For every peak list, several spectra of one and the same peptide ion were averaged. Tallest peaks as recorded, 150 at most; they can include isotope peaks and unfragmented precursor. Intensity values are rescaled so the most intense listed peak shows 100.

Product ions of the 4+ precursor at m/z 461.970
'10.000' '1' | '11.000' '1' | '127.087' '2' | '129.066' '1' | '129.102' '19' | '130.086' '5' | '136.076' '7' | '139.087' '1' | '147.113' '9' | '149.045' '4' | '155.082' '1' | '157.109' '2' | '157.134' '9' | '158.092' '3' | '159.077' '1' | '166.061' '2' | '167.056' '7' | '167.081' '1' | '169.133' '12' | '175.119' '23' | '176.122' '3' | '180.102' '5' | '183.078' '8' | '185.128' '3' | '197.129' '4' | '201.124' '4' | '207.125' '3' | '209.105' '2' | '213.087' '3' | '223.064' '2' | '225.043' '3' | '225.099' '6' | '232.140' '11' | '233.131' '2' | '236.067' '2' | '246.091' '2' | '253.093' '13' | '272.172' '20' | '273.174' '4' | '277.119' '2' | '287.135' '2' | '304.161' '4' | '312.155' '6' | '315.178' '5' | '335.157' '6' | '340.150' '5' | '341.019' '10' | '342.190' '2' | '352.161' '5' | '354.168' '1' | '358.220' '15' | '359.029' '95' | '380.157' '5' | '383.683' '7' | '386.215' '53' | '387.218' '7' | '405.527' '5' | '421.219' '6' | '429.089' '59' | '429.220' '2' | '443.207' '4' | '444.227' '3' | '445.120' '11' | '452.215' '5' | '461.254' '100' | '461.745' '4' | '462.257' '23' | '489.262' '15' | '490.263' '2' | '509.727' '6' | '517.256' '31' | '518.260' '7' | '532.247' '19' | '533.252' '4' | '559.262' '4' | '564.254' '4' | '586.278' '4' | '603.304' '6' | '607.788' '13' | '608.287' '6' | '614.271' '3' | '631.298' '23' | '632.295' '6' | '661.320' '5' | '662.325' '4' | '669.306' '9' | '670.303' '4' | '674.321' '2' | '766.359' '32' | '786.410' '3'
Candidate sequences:
1. RGTAMNPVDHPHGGGEGR (prob. 99%)
PTMs: none | Molecular formula: C74H117N29O25S | Calculated monoisotopic mass: 1843.8496 Da | Intensity explained: 40% | Bond coverage: 12 of 17 | Organism: Escherichia coli | Order not shown by the fragments: R1-T3, G13-E16
Peak assignments: 157.109: y1-H2O; 158.092: b3(2+); 175.119: y1; 176.122: y1+i; 232.140: y2; 312.155: internal PVD; 315.178: b3; 335.157: y7(2+); 340.150: y10(3+); 352.161: internal VDH; 358.220: a4; 383.683: y8(2+); 386.215: b4; 387.218: b4+i; 405.527: y12(3+); 443.207: y9-H2O(2+); 452.215: y9(2+); 489.262: a5; 490.263: a5+i; 509.727: y10(2+); 517.256: b5; 518.260: b5+i; 532.247: y6; 533.252: y6+i; 559.262: y11(2+); 603.304: a6; 607.788: y12(2+); 608.287: y12(2+)+i; 614.271: b6-NH3; 631.298: b6; 632.295: b6+i; 669.306: y7; 670.303: y7+i; 766.359: y8

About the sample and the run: organism=Escherichia coli. Precursors were fragmented using HCD.